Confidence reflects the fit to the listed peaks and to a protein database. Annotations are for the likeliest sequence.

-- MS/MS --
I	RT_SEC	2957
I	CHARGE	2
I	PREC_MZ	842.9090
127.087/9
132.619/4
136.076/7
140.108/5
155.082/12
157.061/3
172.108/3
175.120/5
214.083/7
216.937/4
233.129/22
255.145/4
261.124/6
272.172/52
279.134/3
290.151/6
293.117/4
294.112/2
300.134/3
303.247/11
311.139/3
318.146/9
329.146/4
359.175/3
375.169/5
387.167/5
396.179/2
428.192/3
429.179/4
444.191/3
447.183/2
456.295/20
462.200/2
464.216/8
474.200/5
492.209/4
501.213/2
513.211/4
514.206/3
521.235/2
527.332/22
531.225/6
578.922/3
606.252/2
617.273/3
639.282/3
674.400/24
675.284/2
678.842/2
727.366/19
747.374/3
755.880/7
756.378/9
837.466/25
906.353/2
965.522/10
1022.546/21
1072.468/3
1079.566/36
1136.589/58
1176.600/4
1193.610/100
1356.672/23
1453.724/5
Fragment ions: 175.120 -> y1 +R | 272.172 -> y2 +P | 456.295 -> y3 +K(+56.03) | 527.332 -> y4 +A | 674.400 -> y5 +F | 837.466 -> y6 +Y | 965.522 -> y7 +Q | 1022.546 -> y8 +G | 1079.566 -> y9 +G | 1136.589 -> y10 +G | 1193.610 -> y11 +G | 1356.672 -> y12 +Y | 678.842 -> y12(2+) | 1453.724 -> y13 +P | 727.366 -> y13(2+) | 755.880 -> y14(2+) +G | 329.146 -> b4 | 492.209 -> b5 +Y | 606.252 -> b7 +GG | 255.145 -> y2-NH3 | 157.061 -> b2-H2O | 214.083 -> b3-H2O | 311.139 -> b4-H2O | 474.200 -> b5-H2O | 531.225 -> b6-H2O | 464.216 -> a5 | 127.087 -> internal GP-CO | 155.082 -> internal GP | 233.129 -> internal PY-CO | 261.124 -> internal PY | 300.134 -> internal GGGQ | 318.146 -> internal GPY | 375.169 -> internal GPYG | 136.076 -> imm. Y | 756.378 -> y14(2+) iso1
Top hit: SSGPYGGGGQYFAK(+56.03)PR [90%]
Precursor error: +1.7 ppm | Explained intensity: 85% | Bonds covered: 14 of 15 | Protein match: Heterogeneous nuclear ribonucleoprotein A1 (HNRNPA1, P09651) | Protein's organism: Homo sapiens | Measured neutral mass: 1683.803 Da

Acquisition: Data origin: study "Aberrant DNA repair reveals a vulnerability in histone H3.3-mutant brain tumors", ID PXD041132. The sample under study is from Homo sapiens. Sample conditions: strain: U2OS; material: cells (histone gel bands from total extract). Proteins were proteolysed with trypsin. Instrument and fragmentation method: Q Exactive HF, HCD.